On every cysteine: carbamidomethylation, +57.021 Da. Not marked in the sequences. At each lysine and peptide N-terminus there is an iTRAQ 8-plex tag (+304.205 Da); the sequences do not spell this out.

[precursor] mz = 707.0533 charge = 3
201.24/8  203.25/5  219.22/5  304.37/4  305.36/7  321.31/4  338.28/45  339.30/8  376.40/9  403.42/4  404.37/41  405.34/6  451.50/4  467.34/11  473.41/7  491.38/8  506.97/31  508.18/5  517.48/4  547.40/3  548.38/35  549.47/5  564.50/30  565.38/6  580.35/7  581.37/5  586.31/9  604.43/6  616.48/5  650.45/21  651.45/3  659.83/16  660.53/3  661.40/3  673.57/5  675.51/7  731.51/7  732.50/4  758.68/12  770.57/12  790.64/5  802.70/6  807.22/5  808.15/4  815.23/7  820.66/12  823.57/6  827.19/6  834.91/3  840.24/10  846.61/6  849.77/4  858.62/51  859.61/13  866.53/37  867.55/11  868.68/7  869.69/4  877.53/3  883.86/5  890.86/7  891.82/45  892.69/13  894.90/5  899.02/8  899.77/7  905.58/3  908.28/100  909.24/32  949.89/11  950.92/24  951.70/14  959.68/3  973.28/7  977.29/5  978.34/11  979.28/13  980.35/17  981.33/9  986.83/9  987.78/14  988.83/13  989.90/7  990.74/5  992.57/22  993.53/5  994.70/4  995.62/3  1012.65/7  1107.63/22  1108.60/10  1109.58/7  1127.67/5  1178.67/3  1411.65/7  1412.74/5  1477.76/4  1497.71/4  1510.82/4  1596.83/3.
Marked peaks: 858.62 (y12++); 891.82 (b11++); 338.28 (y2); 404.37 (b1); 506.97 (y5++); 564.50 (y6++); 1107.63 (b8); 992.57 (b7); 650.45 (y8++); 820.66 (b5); 770.57 (b9++); 758.68 (y10++); 467.34 (y3); 1108.60 (b8 13C); 376.40 (a1); 491.38 (b2); 580.35 (y4); 973.28 (b12++); 1012.65 (y5); 473.41 (b2-H2O); 815.23 (y11++); 604.43 (b3); 827.19 (b10++); 405.34 (b1 13C); 993.53 (b7 13C); 673.57 (b4-H2O); 1127.67 (y6); 877.53 (b6)
Leading candidate: VSISEGDDKIEYR
Assignment confidence: 99%
Mods: only the fixed ones
Elemental formula: C78[13C]14H151N23[15N]2O31
Monoisotopic mass: 2118.1418 Da
Precursor error: -1.8 ppm
Backbone bonds with an ion: 11 of 12
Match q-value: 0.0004
Precursor neutral mass: 2118.138 Da

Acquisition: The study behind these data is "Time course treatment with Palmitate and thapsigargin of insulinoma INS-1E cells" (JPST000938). Derived from Rattus rattus. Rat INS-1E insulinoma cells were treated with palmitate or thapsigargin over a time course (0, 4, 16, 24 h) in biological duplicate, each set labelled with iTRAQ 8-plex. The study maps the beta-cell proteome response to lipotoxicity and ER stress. Digest: trypsin. The fragmentation method was CID, and the measurements were made on LTQ Orbitrap Velos. MS2 resolution: low (0.5 m/z tolerance).